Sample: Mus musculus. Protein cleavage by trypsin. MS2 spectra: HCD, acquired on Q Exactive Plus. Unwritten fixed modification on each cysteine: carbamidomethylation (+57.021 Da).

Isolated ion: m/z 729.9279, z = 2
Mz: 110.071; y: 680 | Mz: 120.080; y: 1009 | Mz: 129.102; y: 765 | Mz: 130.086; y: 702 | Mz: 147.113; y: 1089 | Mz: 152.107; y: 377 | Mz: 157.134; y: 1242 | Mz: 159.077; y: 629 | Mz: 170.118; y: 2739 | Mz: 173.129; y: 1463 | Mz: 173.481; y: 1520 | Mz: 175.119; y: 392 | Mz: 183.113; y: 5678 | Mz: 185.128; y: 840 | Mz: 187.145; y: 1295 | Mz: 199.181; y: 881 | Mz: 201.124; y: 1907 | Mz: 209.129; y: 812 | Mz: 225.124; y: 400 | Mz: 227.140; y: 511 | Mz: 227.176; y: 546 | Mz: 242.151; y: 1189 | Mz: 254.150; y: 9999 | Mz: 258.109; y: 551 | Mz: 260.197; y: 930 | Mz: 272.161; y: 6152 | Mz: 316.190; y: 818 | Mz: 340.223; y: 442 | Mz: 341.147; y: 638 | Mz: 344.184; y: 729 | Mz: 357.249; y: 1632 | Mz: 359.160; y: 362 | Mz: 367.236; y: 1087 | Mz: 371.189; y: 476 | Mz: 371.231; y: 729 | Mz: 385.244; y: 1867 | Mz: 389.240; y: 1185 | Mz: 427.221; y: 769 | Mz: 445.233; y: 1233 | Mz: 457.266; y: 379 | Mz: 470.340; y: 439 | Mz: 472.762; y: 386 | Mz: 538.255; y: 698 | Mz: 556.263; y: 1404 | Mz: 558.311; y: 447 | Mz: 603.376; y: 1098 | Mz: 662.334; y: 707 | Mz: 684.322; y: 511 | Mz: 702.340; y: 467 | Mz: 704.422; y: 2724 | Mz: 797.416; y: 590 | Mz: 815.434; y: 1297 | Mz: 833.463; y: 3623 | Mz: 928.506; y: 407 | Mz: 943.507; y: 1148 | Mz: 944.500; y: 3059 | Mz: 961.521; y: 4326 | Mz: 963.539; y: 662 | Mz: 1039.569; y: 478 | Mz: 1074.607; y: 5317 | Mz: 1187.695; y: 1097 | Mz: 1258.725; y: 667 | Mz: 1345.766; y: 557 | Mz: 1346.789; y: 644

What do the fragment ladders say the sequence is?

With m/z 729.9279 and charge 2+, the precursor has a neutral mass of 1457.841 Da.

We read the y series from the C-terminus, starting from water plus a proton (19.018):
y1 147.113: +128.095 = K
y2 260.197: +113.084 = L/I
y3 389.240: +129.043 = E
y? 603.376: +214.136 = possibly L/I + T
y? 704.422: +101.046 = T
y? 833.463: +129.041 = E
y? 961.521: +128.058 = Q
y? 1074.607: +113.086 = L/I
y? 1187.695: +113.088 = L/I
y? 1258.725: +71.030 = A
y? 1345.766: +87.041 = S
Delta mass, final y ion to intact peptide (MH+): 113.08 = L/I

In the b series, reading runs from the N-terminus and begins at a proton (1.007):
b2 201.124: +200.117 = possibly L/I + S, or T + V
b3 272.161: +71.037 = A
b4 385.244: +113.083 = L/I

That gives LSALLQET{214.136}ELK; these steps do not settle the rest. Mass does not tell L from I, so L stands for either.

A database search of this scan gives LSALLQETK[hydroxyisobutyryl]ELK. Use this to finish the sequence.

214.136 = K[hydroxyisobutyryl] (calculated 214.132)
Calculated mass 1457.834 Da; observed 1457.841 Da.

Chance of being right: 90%
Assignments: {"129.102": "y_1-H2O", "130.086": "y_1-NH3", "147.113": "y_1", "157.134": "AL-CO internal", "159.077": "SA internal", "173.129": "a_2", "183.113": "b_2-H2O", "185.128": "AL internal", "199.181": "LL-CO internal", "201.124": "b_2", "227.176": "LL internal", "242.151": "LQ internal", "254.150": "b_3-H2O", "258.109": "QE internal", "260.197": "y_2", "272.161": "b_3", "316.190": "TK[hydroxyisobutyryl] internal", "341.147": "QET-H2O internal", "344.184": "K[hydroxyisobutyryl]E internal", "357.249": "a_4", "359.160": "QET internal", "367.236": "b_4-H2O", "371.231": "y_3-H2O", "385.244": "b_4", "389.240": "y_3", "427.221": "ETK[hydroxyisobutyryl]-H2O internal", "445.233": "ETK[hydroxyisobutyryl] internal", "457.266": "K[hydroxyisobutyryl]EL internal", "558.311": "TK[hydroxyisobutyryl]EL internal", "603.376": "y_4", "704.422": "y_5", "833.463": "y_6", "943.507": "y_7-H2O", "944.500": "y_7-NH3", "961.521": "y_7", "1074.607": "y_8", "1187.695": "y_9", "1258.725": "y_10", "1345.766": "y_11"}